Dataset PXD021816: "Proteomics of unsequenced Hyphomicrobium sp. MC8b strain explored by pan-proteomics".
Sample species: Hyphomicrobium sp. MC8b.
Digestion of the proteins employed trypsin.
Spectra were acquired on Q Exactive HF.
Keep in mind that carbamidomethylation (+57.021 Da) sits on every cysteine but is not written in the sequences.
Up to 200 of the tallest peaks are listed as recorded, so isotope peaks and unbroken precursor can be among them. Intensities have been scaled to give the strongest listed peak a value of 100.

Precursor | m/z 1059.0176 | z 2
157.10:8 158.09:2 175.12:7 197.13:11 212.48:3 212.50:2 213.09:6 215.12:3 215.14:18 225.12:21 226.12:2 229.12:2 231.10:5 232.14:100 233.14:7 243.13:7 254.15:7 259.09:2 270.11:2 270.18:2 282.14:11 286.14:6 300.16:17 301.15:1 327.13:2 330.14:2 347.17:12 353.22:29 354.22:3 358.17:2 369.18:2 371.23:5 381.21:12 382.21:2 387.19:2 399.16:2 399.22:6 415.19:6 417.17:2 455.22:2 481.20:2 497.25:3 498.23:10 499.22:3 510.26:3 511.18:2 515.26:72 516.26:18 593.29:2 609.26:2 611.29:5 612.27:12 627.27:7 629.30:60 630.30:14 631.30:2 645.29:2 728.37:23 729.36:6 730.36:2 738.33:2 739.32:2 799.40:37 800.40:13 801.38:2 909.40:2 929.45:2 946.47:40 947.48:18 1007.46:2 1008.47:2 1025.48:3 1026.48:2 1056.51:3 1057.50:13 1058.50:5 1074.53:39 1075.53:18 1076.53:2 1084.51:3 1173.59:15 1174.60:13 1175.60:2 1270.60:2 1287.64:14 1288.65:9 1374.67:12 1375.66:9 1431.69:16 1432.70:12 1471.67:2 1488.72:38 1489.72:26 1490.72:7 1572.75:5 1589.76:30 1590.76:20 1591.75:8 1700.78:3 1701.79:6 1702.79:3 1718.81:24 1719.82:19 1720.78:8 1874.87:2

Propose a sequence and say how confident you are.
- EIGVETGGSNVQFAVNPADGR | 99%

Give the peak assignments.
157.10 is int(GV), 158.09 is y1-NH3, 175.12 is y1, 213.09 is int(ET-H2O), 215.12 is y2-NH3, 215.14 is a2, 225.12 is b2-H2O, 226.12 is b2-H2O M+1, 229.12 is int(VE), 231.10 is int(ET), 232.14 is y2, 233.14 is y2 M+1, 243.13 is b2, 270.18 is int(IGV), 282.14 is b3-H2O, 286.14 is int(GVE), 300.16 is b3, 330.14 is y3-NH3, 347.17 is y3, 358.17 is int(GSNV), 371.23 is a4, 381.21 is b4-H2O, 382.21 is b4-H2O M+1, 399.22 is b4, 497.25 is y5-H2O, 498.23 is y5-NH3, 510.26 is b5-H2O, 515.26 is y5, 516.26 is y5 M+1, 612.27 is y6-NH3, 629.30 is y6, 630.30 is y6 M+1, 631.30 is y6 M+2, 728.37 is y7, 729.36 is y7 M+1, 730.36 is y7 M+2, 799.40 is y8, 800.40 is y8 M+1, 929.45 is y9-NH3, 946.47 is y9, 947.48 is y9 M+1, 1074.53 is y10, 1075.53 is y10 M+1, 1076.53 is y10 M+2, 1173.59 is y11, 1174.60 is y11 M+1, 1175.60 is y11 M+2, 1270.60 is y12-NH3, 1287.64 is y12, 1288.65 is y12 M+1, 1374.67 is y13, 1431.69 is y14, 1432.70 is y14 M+1, 1488.72 is b15, 1489.72 is b15 M+1, 1490.72 is b15 M+2, 1589.76 is y16, 1590.76 is y16 M+1, 1591.75 is y16 M+2, 1701.79 is y17-NH3, 1702.79 is y17-NH3 M+1, 1718.81 is y17, 1719.82 is y17 M+1

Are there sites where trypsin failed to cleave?
Zero.